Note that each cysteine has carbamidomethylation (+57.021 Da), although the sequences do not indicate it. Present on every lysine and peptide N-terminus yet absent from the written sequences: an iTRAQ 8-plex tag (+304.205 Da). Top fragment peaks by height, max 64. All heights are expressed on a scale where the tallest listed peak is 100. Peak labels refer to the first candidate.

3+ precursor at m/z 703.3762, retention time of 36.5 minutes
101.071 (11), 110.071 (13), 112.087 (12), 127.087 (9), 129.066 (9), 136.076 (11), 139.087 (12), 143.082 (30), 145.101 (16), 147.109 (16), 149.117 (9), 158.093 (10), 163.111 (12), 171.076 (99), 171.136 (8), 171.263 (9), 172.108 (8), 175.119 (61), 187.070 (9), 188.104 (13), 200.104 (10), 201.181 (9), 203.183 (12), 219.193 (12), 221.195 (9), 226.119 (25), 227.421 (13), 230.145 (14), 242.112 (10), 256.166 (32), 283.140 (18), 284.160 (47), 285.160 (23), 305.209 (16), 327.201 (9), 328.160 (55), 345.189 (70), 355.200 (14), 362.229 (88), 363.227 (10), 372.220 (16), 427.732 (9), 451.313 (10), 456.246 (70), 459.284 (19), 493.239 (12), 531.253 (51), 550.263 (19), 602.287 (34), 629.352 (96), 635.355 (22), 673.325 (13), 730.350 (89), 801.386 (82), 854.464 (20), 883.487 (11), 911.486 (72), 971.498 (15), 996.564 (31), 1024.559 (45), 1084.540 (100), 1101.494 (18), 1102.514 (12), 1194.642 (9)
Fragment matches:
175.119,y1
345.189,y3
531.253,y5
602.287,y6
673.325,y7
730.350,y8
801.386,y9
971.498,y11
1084.540,y12
362.229,b1
459.284,b2
629.352,b4
854.464,b6
911.486,b7
1024.559,b8
1194.642,b10
158.093,y1-NH3
328.160,y3-NH3
883.487,a7
129.066,internal AG
143.082,internal AA
171.076,internal P[Oxidation]G
187.070,internal GE
200.104,internal AGA
226.119,internal PQ
283.140,internal GPQ
284.160,internal GLP[Oxidation]
355.200,internal P[Oxidation]GLA
493.239,internal PP[Oxidation]GPQ
550.263,internal PP[Oxidation]GPQG
101.071,Imm-Q
112.087,Imm-R-NH3
Proposed sequence: GPP[Oxidation]GPQGLP[Oxidation]GLAGAAGEP[Oxidation]GR (confidence 40%)
Neutral mass: 2107.107 Da

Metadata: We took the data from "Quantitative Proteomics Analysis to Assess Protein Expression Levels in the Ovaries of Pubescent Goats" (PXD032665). This one is from Capra hircus. Recorded for this sample: strain: Anhui white goat; material: ovary; itraq mix: prepubertal and pubertal ovaries. Peptides were produced with trypsin as the protease. The mass spectrometer used for acquisition was Q Exactive HF.